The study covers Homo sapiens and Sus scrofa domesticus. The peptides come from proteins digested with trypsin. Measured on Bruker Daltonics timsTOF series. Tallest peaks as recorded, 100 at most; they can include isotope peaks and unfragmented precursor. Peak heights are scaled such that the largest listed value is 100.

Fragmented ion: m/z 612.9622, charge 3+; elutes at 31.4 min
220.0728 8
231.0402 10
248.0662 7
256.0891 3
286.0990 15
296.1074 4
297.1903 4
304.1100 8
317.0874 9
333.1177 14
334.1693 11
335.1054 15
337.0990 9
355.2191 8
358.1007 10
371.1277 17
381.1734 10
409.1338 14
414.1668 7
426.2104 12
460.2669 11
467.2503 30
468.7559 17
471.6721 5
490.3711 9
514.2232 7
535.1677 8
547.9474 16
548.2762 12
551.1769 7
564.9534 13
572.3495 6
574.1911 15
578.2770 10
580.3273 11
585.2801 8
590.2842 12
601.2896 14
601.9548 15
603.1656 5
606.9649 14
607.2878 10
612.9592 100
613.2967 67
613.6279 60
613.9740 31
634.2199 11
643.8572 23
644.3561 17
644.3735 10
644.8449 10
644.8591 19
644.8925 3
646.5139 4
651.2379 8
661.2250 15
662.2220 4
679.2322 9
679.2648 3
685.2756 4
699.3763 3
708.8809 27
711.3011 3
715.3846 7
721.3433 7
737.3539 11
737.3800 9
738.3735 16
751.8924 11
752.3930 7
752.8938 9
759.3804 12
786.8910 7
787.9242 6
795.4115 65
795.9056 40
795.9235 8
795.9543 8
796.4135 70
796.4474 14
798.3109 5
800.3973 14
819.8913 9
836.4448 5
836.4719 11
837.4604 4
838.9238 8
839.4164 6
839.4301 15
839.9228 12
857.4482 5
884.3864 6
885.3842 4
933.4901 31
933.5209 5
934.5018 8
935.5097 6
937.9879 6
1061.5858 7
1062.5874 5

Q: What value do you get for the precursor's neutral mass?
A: Subtract 1.00728 from the m/z and multiply the result by 3: 1835.865 Da.

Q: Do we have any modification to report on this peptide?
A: Yes, record carbamidomethylation on C1.

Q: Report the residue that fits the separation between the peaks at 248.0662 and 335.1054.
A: Spacing 87.0392 -> serine (S), residue mass 87.0320.

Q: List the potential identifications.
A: C(+57.02)SSSEGAPKPVYNWVR, 99%

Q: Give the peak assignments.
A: 220.0728 a2, 248.0662 b2, 297.1903 internal APK, 317.0874 b3-H2O, 335.1054 b3, 460.2669 y3, 467.2503 y7++, 551.1769 b5, 606.9649 parent-H2O+++, 607.2878 parent-NH3+++, 612.9592 parent+++, 613.2967 parent+++ M+1, 613.6279 parent+++ M+2, 643.8572 y11++, 644.3561 y11++ M+1, 644.8591 y11++ M+2, 651.2379 a7, 661.2250 b7-H2O, 679.2322 b7, 699.3763 y12-H2O++, 737.3800 y5, 751.8924 y13++, 752.3930 y13++ M+1, 752.8938 y13++ M+2, 759.3804 internal PVYNWV, 786.8910 y14-NH3++, 795.4115 y14++, 836.4448 y6, 838.9238 y15++, 839.4301 y15++ M+1, 933.4901 y7, 934.5018 y7 M+1, 935.5097 y7 M+2, 1061.5858 y8, 1062.5874 y8 M+1

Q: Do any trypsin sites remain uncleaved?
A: Missed sites: 0.

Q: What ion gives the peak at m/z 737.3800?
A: At m/z 737.3800 the ion is y5, which denotes the last 5 residues (YNWVR), charge 1+.